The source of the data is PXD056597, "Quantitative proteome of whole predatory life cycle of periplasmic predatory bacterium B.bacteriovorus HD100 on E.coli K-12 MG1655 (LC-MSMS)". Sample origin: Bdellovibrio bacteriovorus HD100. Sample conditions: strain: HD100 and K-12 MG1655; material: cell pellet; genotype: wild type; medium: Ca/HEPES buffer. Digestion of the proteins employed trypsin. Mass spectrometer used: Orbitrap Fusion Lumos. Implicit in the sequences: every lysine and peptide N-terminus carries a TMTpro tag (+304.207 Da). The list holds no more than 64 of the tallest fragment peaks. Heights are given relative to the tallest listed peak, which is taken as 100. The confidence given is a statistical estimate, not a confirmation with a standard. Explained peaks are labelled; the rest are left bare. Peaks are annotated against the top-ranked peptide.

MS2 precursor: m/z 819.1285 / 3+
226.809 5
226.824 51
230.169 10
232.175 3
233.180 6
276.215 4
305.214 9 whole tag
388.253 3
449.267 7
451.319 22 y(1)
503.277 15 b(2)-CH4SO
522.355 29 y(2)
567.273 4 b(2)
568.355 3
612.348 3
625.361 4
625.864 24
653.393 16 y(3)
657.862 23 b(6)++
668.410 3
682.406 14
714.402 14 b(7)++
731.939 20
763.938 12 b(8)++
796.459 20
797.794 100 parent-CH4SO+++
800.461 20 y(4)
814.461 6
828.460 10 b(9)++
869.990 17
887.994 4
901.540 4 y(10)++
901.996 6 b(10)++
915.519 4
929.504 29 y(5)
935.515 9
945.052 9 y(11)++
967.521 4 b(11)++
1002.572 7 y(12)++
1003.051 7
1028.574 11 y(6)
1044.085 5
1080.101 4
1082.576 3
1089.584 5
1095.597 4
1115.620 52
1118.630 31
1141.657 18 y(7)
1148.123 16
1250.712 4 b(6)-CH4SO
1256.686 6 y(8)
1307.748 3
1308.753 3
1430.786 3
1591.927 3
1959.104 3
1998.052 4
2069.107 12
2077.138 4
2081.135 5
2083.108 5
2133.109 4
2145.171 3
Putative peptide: M[Oxidation]DSLKDLVEFMAK
How sure: confident
Modifications: oxidation on M1; Molecular formula: C91[13C]21H186N18[15N]6O31S2; Precursor error: -1.9 ppm; Share of listed intensity explained: 48%; Backbone bonds with an ion: 11 of 12; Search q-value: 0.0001; Protein match: RNA-binding protein KhpA (khpA, Q6ML95); Protein's organism: Bdellovibrio bacteriovorus; Order taken from the database: L4-K5